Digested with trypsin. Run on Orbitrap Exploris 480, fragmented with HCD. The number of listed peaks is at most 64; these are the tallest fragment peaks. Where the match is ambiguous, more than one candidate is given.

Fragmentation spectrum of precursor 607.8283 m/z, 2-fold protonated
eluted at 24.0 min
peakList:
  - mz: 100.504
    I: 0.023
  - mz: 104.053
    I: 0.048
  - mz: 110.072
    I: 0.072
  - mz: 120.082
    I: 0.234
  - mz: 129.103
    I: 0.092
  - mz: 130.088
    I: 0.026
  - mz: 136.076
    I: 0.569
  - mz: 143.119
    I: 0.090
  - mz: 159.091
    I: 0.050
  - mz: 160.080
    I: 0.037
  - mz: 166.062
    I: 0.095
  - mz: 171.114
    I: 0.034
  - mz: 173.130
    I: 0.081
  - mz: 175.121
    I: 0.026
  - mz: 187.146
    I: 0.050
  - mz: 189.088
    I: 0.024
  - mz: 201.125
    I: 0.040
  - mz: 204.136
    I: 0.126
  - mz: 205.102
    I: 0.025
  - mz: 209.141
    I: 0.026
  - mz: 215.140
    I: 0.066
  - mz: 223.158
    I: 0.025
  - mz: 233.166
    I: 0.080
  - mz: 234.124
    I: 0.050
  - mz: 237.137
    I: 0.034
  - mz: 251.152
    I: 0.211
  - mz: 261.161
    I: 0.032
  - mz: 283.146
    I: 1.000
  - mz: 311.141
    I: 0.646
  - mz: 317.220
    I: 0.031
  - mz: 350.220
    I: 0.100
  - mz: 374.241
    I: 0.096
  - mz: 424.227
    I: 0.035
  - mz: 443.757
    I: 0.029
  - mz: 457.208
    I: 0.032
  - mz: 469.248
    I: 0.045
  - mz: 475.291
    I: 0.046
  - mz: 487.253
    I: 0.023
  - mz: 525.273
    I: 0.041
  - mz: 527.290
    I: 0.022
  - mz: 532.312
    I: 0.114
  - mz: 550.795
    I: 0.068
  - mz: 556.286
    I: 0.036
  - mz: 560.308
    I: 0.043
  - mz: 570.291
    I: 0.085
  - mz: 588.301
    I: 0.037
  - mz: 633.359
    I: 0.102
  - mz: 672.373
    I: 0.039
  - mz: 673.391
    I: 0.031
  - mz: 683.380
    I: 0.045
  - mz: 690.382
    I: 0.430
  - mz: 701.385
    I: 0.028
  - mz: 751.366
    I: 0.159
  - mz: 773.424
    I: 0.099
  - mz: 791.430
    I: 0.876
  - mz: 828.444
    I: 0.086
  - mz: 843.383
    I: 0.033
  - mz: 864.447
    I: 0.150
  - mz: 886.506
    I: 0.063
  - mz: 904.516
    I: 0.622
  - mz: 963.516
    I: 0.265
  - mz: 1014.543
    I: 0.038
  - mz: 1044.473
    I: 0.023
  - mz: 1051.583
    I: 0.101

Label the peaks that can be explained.
m/z 204.14: y(2)
m/z 317.22: y(3)
m/z 374.24: y(4)
m/z 475.29: y(5)
m/z 532.31: y(6)
m/z 633.36: y(7)
m/z 690.38: y(8)
m/z 791.43: y(9)
m/z 904.52: y(10)
m/z 1051.58: y(11)
m/z 311.14: b(2)
m/z 424.23: b(3)
m/z 525.27: b(4)
m/z 129.10: y(1)-H2O
m/z 130.09: y(1)-NH3
m/z 672.37: y(8)-H2O
m/z 773.42: y(9)-H2O
m/z 886.51: y(10)-H2O
m/z 443.76: y(10)-H2O^2
m/z 283.15: a(2)
m/z 143.12: internal-GI-CO
m/z 171.11: internal-GI
m/z 187.15: internal-IT-CO
m/z 215.14: internal-IT
m/z 233.17: internal-FI-CO
m/z 261.16: internal-FI
m/z 120.08: Imm-F
m/z 136.08: Imm-Y

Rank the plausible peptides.
YFITGTGTGIGK [0.99]

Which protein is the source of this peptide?
ATP-dependent dethiobiotin synthetase BioD (bioD, A0A4P6HL86, Solidesulfovibrio carbinolicus), residues 4 to 15.

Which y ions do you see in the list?
y2, y3, y4, y5, y6, y7, y8, y9, y10 and y11.

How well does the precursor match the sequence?
Against the calculated m/z of 607.8244, the error is +6.4 ppm.

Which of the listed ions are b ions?
b2, b3 and b4.